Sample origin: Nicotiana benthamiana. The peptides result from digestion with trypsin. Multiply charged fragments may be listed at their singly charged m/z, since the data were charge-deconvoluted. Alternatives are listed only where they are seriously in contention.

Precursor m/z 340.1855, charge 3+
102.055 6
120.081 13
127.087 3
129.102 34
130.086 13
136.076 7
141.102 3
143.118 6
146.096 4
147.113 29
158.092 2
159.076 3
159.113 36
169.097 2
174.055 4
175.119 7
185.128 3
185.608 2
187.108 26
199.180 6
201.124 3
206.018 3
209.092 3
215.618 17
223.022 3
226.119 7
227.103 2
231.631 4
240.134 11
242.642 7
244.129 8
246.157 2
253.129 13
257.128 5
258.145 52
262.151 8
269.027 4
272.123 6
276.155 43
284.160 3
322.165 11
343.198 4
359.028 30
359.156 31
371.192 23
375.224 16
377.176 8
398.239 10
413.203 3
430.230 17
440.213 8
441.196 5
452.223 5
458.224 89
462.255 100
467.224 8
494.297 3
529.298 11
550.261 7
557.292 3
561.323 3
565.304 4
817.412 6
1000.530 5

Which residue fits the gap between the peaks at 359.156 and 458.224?
The two peaks differ by 99.068; this matches valine (V), residue mass 99.068.

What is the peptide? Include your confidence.
DKDVVSVEK
Confidence: confident, 99%
Could also be: n/a

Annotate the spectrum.
| m/z | ion |
|---|---|
| 102.055 | immonium E |
| 129.102 | y(1)-H2O |
| 130.086 | y(1)-NH3 |
| 147.113 | y(1) |
| 159.113 | internal VS-CO |
| 169.097 | internal VS-H2O |
| 187.108 | internal VS |
| 226.119 | b(2)-H2O |
| 227.103 | b(2)-NH3 |
| 231.631 | y(4)++ |
| 244.129 | b(2) |
| 258.145 | y(2)-H2O |
| 276.155 | y(2) |
| 343.198 | internal KDV |
| 359.156 | b(3) |
| 375.224 | y(3) |
| 430.230 | a(4) |
| 440.213 | b(4)-H2O |
| 441.196 | b(4)-NH3 |
| 458.224 | b(4) |
| 462.255 | y(4) |
| 529.298 | a(5) |
| 557.292 | b(5) |
| 561.323 | y(5) |

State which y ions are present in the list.
y1, y2, y3, y4 and y5.

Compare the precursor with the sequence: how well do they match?
Referenced to the computed m/z of 340.1854, the error is +0.4 ppm.

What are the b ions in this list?
b2, b3, b4 and b5.

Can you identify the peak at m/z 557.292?
You are looking at b(5) at m/z 557.292, which corresponds to the first 5 residues (DKDVV), charge 1+.